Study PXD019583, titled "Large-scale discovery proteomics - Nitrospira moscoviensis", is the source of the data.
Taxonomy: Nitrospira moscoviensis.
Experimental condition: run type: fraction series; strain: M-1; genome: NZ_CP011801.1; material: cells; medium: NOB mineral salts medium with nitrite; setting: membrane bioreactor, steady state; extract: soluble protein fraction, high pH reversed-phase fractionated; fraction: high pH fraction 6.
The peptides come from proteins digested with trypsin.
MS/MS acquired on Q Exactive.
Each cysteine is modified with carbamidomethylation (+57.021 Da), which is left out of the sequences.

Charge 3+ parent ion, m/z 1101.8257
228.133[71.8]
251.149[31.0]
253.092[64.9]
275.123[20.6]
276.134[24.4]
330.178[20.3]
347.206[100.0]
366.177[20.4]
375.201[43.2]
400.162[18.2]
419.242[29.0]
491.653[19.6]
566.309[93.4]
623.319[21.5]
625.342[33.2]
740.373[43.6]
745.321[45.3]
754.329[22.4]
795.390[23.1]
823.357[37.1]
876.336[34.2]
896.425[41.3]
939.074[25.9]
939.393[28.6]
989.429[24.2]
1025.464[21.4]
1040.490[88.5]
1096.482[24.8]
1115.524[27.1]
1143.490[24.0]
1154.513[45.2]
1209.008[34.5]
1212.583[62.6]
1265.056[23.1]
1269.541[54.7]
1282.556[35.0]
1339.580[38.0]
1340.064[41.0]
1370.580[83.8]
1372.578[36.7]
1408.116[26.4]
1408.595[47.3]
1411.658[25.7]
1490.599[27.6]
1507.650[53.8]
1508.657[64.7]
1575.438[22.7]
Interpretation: none found
Observed mass: 3302.455 Da